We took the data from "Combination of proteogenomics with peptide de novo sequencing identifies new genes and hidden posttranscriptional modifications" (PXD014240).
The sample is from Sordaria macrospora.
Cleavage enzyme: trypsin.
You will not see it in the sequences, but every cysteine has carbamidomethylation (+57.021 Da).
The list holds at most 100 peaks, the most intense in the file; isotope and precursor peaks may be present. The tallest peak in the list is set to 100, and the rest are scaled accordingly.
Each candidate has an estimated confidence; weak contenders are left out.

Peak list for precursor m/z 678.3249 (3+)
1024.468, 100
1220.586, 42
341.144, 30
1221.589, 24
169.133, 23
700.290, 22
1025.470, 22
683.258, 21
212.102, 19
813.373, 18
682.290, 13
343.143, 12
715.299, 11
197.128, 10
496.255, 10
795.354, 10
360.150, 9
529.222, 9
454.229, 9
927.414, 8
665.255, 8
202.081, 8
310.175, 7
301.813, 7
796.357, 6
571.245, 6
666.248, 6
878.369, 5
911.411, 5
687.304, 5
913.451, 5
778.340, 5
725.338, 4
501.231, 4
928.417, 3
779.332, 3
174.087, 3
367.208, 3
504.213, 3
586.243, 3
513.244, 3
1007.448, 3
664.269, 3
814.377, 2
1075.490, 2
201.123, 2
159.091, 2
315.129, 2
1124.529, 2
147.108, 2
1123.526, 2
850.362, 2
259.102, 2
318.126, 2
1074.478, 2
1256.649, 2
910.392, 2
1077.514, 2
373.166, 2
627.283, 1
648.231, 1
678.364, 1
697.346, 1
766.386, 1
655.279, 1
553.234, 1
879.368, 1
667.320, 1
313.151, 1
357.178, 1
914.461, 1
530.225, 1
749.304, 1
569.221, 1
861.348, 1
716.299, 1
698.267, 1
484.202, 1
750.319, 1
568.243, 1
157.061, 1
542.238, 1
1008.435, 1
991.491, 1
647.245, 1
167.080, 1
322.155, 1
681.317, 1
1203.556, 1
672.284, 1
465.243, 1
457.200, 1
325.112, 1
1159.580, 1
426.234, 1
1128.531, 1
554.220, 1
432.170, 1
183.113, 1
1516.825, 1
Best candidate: NSGTPNEIPVPNMWWYK
Confidence: 99%
Lower-ranked matches: none
PTMs: none | Calculated monoisotopic mass: 2031.9513 Da | Explained intensity: 78% | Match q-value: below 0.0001 | Neutral mass: 2031.953 Da | Order not shown by the fragments: N1-S2, M13-W14, Y16-K17
Fragment assignments:
mz,ion
310.175,y(2)
496.255,y(3)
927.414,y(6)
1024.468,y(7)
1123.526,y(8)
202.081,b(2)
259.102,b(3)
360.150,b(4)
457.200,b(5)
571.245,b(6)
700.290,b(7)
813.373,b(8)
1220.586,b(12)
910.392,y(6)-NH3
1007.448,y(7)-NH3
553.234,b(6)-H2O
554.220,b(6)-NH3
683.258,b(7)-NH3
795.354,b(8)-H2O
1203.556,b(12)-NH3
174.087,a(2)
169.133,internal-PV-CO
197.128,internal-PV
212.102,internal-PN
313.151,internal-TPN
318.126,internal-MW
341.144,internal-PNE
343.143,internal-PNM
357.178,internal-NEI
373.166,internal-WW
432.170,internal-NMW
454.229,internal-PNEI
529.222,internal-PNMW
715.299,internal-PNMWW
725.338,internal-PVPNMW
159.091,imm(W)
530.225,internal-PNMW isotope
716.299,internal-PNMWW isotope
796.357,b(8)-H2O isotope
814.377,b(8) isotope
928.417,y(6) isotope
1025.470,y(7) isotope
1124.529,y(8) isotope
1221.589,b(12) isotope